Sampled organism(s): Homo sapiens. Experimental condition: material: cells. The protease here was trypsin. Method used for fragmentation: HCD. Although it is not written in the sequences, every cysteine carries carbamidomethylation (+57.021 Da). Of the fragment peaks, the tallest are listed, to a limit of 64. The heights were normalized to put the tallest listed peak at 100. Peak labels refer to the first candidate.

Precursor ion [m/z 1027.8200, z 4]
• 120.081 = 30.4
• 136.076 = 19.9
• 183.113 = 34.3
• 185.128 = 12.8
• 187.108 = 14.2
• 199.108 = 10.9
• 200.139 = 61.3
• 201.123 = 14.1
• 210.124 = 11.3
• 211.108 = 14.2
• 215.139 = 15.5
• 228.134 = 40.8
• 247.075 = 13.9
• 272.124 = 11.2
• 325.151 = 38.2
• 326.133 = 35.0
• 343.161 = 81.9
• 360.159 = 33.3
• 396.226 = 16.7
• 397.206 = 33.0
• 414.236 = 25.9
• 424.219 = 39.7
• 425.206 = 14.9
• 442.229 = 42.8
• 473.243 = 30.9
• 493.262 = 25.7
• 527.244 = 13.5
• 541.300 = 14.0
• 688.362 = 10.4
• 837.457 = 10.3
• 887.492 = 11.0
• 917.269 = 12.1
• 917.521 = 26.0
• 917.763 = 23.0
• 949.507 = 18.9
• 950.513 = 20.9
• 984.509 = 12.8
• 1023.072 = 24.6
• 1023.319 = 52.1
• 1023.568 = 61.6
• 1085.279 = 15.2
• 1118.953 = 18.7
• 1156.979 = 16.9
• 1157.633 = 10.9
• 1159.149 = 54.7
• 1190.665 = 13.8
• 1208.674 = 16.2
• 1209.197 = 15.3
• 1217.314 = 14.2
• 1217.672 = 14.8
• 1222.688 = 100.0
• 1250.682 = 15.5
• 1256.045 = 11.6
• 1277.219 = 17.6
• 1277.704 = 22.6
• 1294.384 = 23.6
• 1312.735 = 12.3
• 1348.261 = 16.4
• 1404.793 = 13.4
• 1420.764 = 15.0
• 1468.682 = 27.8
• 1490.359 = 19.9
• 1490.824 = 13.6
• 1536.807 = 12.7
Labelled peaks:
y5 493.262
y22^2 1159.149
y23^2 1208.674
y24^2 1277.219
y25^2 1312.735
y27^2 1404.793
y32^3 1085.279
y33^3 1118.953
y36^3 1222.688
b2 228.134
b3 343.161
b4 442.229
b26^2 1348.261
y7-H2O^2 360.159
b2-H2O 210.124
b2-NH3 211.108
b3-H2O 325.151
b3-NH3 326.133
b4-H2O 424.219
b4-NH3 425.206
b17-H2O^2 837.457
b18-NH3^2 887.492
a2 200.139
a4 414.236
precursor-H2O^4 1023.072
precursor-NH3^4 1023.319
LA internal 185.128
PT internal 199.108
TL internal 215.139
PTLTGA internal 541.300
imm(F) 120.081
precursor-NH3^4 isotope 1023.568
Suggested sequence: QVDVPTLTGAFGILAAHVPTLQVLRPGLVVVHAEDGTTSK at M+1 (0.90)
Modifications: none; Monoisotopic mass: 4106.2528 Da; Share of listed intensity explained: 63%; Backbone bonds with an ion: 12 of 39; Protein: ATP synthase F(1) complex subunit delta, mitochondrial (ATP5F1D, P30049); Location: 57-96; Taxon: Homo sapiens; Observed mass: 4107.251 Da (M+1 peak); Order taken from the database: Q1-V2, P5-L7, G9-I13, L14-A15, P19-P26, G27-D35, G36-K40